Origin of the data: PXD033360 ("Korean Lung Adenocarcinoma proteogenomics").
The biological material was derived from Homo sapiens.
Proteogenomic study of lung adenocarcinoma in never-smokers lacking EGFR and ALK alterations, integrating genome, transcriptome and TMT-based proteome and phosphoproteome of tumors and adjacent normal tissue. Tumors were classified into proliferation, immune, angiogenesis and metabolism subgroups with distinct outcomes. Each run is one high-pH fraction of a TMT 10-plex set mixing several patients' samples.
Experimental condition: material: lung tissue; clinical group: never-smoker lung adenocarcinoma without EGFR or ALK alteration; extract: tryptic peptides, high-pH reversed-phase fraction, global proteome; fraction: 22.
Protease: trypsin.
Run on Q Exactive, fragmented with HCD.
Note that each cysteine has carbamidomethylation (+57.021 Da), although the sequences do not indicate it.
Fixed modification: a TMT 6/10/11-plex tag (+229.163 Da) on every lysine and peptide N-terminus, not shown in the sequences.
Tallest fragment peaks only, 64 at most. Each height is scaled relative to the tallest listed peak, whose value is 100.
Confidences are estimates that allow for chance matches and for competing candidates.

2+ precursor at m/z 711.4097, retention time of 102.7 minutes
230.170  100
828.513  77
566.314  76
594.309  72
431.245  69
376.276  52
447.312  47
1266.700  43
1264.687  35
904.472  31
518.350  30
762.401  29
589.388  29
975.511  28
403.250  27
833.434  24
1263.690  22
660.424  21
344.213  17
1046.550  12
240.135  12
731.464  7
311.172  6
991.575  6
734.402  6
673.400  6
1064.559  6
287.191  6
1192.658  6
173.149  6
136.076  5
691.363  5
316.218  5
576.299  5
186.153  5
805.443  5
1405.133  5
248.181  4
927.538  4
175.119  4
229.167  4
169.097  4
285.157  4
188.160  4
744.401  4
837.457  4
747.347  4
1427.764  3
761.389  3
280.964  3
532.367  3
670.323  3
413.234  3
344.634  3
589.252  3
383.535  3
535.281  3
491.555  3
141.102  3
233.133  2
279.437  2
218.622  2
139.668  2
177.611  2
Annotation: 376.28 y1 +K; 447.31 y2 +A; 518.35 y3 +A; 589.39 y4 +A; 660.42 y5 +A; 731.46 y6 +A; 828.51 y7 +P; 991.58 y8 +Y; 287.19 b1 +G; 344.21 b2 +G; 431.25 b3 +S; 594.31 b4 +Y; 691.36 b5 +P; 762.40 b6 +A; 833.43 b7 +A; 904.47 b8 +A; 975.51 b9 +A; 1046.55 b10 +A; 413.23 b3-H2O; 576.30 b4-H2O; 316.22 a2; 403.25 a3; 566.31 a4; 734.40 a6; 805.44 a7; 141.10 int PA-CO; 169.10 int PA; 240.14 int PAA; 285.16 int AAAA; 311.17 int PAAA; 136.08 immonium Y; 230.17 whole tag
Likeliest peptide: GGSYPAAAAAK
Match confidence: near certain
Modified residues: only the fixed ones
Monoisotopic mass: 1420.8080 Da
Precursor error: -2.2 ppm
Matched intensity: 80%
From protein: Latent-transforming growth factor beta-binding protein 2 (LTBP2, Q14767)
Organism: Homo sapiens
Measured neutral mass: 1420.805 Da
Cleavage: one end was not made by the enzyme